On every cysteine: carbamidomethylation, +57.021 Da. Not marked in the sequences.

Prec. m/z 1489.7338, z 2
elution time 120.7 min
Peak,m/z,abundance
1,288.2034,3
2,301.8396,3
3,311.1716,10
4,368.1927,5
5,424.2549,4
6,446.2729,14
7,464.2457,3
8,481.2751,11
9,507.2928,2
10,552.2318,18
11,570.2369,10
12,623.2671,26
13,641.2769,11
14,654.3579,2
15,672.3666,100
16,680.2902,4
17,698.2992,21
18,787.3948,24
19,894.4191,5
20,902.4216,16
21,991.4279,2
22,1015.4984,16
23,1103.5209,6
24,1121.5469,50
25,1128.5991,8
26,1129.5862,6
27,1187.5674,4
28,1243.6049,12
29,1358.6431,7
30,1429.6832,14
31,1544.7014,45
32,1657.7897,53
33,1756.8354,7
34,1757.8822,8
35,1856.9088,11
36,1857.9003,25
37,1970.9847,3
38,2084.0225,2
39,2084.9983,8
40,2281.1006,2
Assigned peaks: y6 at 672.37, y15 at 1657.79, b11 at 1121.55, y14 at 1544.70, b6-H2O at 623.27, y17 at 1857.90, y7 at 787.39, b7 at 698.30, b5-H2O at 552.23, y8 at 902.42, y9 at 1015.50, y4 at 446.27, y13 at 1429.68, y11 at 1243.60, b6 at 641.28, int. PVN at 311.17, b5 at 570.24, y10 at 1128.60, y12 at 1358.64, y16 at 1756.84, b11-H2O at 1103.52, int. GPVN at 368.19, b9 at 894.42, int. PVNI at 424.25, b7-H2O at 680.29, y2 at 288.20, y18 at 1970.98, y6-H2O at 654.36, b10-NH3 at 991.43
Suggested sequence: (pyro)-QLEDTAGPVNITVIDADDLLDDPEGTLR [0.99]
Precursor error: +4.2 ppm; Intensity explained: 90%; Cleavages seen: 19 of 27; Source protein: P-loop containing nucleoside triphosphate hydrolase protein (SMACR_08099, A0A8S8ZKT5); Protein positions: 236-263; Taxon: Sordaria macrospora; Neutral mass: 2977.453 Da

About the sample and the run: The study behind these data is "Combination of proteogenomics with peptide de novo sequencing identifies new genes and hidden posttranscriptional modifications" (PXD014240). Material from Sordaria macrospora was analysed. The sample: strain: R19027 (wild type); genotype: wild type; genome: PRJNA391581; material: mycelium; time: 7 days; medium: BMM liquid medium; method: trypsin digestion, pH 8. Proteolytic enzyme: trypsin.